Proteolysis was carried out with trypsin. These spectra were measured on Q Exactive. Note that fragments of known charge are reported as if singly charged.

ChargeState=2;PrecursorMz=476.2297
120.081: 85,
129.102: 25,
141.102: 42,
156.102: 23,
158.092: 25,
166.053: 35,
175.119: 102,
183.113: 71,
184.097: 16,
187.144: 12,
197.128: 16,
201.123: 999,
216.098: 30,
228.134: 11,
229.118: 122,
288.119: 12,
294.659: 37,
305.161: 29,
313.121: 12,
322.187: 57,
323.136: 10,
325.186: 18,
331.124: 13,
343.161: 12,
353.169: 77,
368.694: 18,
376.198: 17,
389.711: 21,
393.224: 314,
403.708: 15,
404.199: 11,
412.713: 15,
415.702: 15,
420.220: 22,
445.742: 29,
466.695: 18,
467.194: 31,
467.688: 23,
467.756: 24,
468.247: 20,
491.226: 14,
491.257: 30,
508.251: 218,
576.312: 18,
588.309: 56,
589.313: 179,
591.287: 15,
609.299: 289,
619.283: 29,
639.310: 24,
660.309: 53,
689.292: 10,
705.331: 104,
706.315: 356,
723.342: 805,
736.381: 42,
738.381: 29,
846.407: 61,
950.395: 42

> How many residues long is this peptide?
Its length is 8 residues.

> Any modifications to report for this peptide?
No, none.

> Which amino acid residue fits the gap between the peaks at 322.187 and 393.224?
The spacing of 71.037 matches alanine (A), whose residue mass is 71.037.

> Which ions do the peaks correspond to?
175.12: y1 +R; 322.19: y2 +F; 393.22: y3 +A; 508.25: y4 +D; 609.30: y5 +T; 723.34: y6 +N; 229.12: b2 +DL; 343.16: b3 +N; 158.09: y1-NH3; 305.16: y2-NH3; 376.20: y3-NH3; 491.23: y4-NH3; 591.29: y5-H2O; 705.33: y6-H2O; 706.32: y6-NH3; 353.17: y6-H2O(2+); 201.12: a2; 216.10: NT internal; 228.13: LN internal; 288.12: TDA internal; 331.12: NTD internal; 120.08: F immonium

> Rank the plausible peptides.
DLNTDAFR
How sure: 99%